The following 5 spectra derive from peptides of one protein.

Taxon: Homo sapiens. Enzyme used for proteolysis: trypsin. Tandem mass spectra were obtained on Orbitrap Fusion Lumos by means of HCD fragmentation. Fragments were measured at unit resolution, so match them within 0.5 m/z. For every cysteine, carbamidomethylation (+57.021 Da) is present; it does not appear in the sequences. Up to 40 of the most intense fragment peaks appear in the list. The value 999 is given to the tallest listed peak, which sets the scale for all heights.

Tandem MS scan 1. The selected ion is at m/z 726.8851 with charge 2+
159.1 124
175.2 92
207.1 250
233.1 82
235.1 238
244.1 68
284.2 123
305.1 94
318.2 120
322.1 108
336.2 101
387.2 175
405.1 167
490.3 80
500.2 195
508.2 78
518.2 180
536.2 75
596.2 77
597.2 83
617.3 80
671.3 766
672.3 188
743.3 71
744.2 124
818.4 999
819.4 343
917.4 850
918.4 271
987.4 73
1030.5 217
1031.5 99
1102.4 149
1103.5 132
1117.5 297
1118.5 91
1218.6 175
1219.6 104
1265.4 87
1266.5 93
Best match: SFTSLVFPNGVER
Est. probability: 0.90
Ion assignments: 175.2 -> y1, 207.1 -> a2, 235.1 -> b2, 318.2 -> b3-H2O, 336.2 -> b3 or y6^2, 405.1 -> b4-H2O, 508.2 -> a5, 518.2 -> b5-H2O, 536.2 -> b5, 617.3 -> b6-H2O, 671.3 -> y6, 672.3 -> y6 iso1, 818.4 -> y7, 819.4 -> y7 iso1, 917.4 -> y8, 918.4 -> y8 iso1, 1030.5 -> y9, 1031.5 -> y9 iso1, 1117.5 -> y10, 1118.5 -> y10 iso1, 1218.6 -> y11, 1219.6 -> y11 iso1

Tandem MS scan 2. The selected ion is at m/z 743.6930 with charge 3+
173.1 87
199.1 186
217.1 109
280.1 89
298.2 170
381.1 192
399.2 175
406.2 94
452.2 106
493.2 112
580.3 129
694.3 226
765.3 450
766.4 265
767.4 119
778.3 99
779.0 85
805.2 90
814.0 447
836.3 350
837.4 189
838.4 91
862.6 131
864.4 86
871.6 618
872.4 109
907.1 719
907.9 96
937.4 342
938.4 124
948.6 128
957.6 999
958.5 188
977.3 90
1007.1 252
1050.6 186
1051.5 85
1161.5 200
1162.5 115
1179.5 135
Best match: ESVTADAGRYEITAANSSGTTK
Est. probability: 0.99
Ion assignments: 199.1 -> b2-H2O, 217.1 -> b2, 298.2 -> b3-H2O, 399.2 -> b4-H2O, 406.2 -> y4, 493.2 -> y5, 580.3 -> y6, 694.3 -> y7, 765.3 -> y8, 766.4 -> y8 iso1, 778.3 -> y15^2, 814.0 -> y16^2, 836.3 -> y9, 837.4 -> y9 iso1, 862.6 -> y17-H2O^2, 871.6 -> y17^2, 907.1 -> y18^2, 937.4 -> y10, 938.4 -> y10 iso1, 948.6 -> y19-H2O^2, 957.6 -> y19^2, 1007.1 -> y20^2, 1179.5 -> b11 or y12

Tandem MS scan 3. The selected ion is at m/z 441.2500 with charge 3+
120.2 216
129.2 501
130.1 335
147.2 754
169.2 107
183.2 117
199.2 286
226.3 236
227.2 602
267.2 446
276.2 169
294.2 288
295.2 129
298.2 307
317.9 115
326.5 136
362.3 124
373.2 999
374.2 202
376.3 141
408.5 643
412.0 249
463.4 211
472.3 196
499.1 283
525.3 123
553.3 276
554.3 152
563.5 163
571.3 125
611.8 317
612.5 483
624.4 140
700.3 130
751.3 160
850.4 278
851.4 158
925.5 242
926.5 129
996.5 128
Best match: VPEAPKEVVPEK
Est. probability: 0.99
Ion assignments: 129.2 -> y1-H2O, 147.2 -> y1, 169.2 -> a2, 199.2 -> b4^2, 276.2 -> y2, 298.2 -> a3, 373.2 -> y3, 374.2 -> y3 iso1, 376.3 -> b7^2, 408.5 -> y11^3, 463.4 -> y8^2, 472.3 -> y4, 499.1 -> y9^2, 553.3 -> y5-H2O, 563.5 -> y10^2, 571.3 -> y5, 611.8 -> y11^2, 700.3 -> y6, 751.3 -> b7, 850.4 -> b8, 851.4 -> b8 iso1, 925.5 -> y8, 926.5 -> y8 iso1, 996.5 -> y9

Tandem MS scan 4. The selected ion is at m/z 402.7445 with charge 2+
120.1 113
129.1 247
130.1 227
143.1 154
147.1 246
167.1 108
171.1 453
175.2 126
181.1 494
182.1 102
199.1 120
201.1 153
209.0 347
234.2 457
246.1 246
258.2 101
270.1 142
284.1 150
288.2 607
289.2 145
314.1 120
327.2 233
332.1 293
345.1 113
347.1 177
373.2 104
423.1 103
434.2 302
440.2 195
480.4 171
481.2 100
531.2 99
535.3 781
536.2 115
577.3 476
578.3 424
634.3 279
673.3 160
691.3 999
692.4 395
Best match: LGVTSISK
Est. probability: 0.99
Ion assignments: 129.1 -> y1-H2O, 143.1 -> a2, 147.1 -> y1, 171.1 -> b2, 234.2 -> y2, 270.1 -> b3, 347.1 -> y3, 434.2 -> y4, 440.2 -> b5-H2O, 535.3 -> y5, 536.2 -> y5 iso1, 634.3 -> y6, 691.3 -> y7, 692.4 -> y7 iso1

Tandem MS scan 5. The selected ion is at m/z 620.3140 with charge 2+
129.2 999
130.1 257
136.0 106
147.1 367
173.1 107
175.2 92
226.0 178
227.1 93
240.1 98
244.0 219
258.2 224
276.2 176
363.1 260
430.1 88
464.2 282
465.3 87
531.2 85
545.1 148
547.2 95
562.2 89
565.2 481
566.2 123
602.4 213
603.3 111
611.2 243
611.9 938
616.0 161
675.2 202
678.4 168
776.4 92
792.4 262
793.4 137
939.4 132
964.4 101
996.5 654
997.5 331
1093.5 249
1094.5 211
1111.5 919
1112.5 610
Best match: KDGFNITTSEK
Est. probability: 0.99
Ion assignments: 129.2 -> y1-H2O, 147.1 -> y1, 226.0 -> b2-H2O, 244.0 -> b2, 258.2 -> y2-H2O, 276.2 -> y2, 363.1 -> y3, 430.1 -> b4-H2O, 464.2 -> y4, 465.3 -> y4 iso1, 562.2 -> b5, 565.2 -> y5, 566.2 -> y5 iso1, 611.2 -> p-H2O^2, 675.2 -> b6, 678.4 -> y6, 776.4 -> b7, 792.4 -> y7, 793.4 -> y7 iso1, 939.4 -> y8, 964.4 -> b9, 996.5 -> y9, 997.5 -> y9 iso1, 1093.5 -> b10, 1111.5 -> y10, 1112.5 -> y10 iso1

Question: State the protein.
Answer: Titin (TTN, Q8WZ42).